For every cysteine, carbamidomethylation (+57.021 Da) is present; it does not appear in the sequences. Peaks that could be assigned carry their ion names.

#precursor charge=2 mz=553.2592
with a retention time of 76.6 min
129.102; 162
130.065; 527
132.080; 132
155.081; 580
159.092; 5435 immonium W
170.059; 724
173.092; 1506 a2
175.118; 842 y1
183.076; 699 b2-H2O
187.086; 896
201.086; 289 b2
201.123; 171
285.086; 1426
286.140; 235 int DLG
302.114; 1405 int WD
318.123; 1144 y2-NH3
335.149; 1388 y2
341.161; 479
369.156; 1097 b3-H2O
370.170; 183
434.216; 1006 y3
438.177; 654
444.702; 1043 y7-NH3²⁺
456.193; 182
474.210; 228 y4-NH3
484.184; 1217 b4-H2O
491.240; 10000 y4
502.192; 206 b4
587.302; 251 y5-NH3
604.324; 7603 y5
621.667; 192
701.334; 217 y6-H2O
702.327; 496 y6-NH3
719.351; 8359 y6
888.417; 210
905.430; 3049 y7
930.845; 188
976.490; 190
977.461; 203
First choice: EAWDLGVCR
Certainty: 0.99
Chemical formula: C47H72N14O15S | Calculated mass: 1104.5022 Da | Error: +1.5 ppm | Backbone bonds with an ion: 7 of 8 | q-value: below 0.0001 | Protein match: E3 ubiquitin-protein ligase TRIM21 (TRIM21, P19474) | Position in protein: 352-360 | Taxon: Homo sapiens | Neutral mass: 1104.504 Da | Order taken from the database: E1-A2

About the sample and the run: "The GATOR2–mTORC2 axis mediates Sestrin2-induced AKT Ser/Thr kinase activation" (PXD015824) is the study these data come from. Source organism: Homo sapiens. The study asks how Sestrin2 activates AKT in liver cells and whether it acts through GATOR2 and mTORC2. HepG2 cells were transduced with adenovirus expressing GFP (control) or Flag-Sestrin2, and Flag immunoprecipitates were analysed by LC-MS/MS to identify Sestrin2 interaction partners. Experimental condition: strain: HepG2; material: cell lysate; extract: anti-Flag pull-down; time: 24 h after adenovirus. Proteolysis was carried out with trypsin. Peptides were fragmented with HCD and the spectra were recorded on Orbitrap Fusion.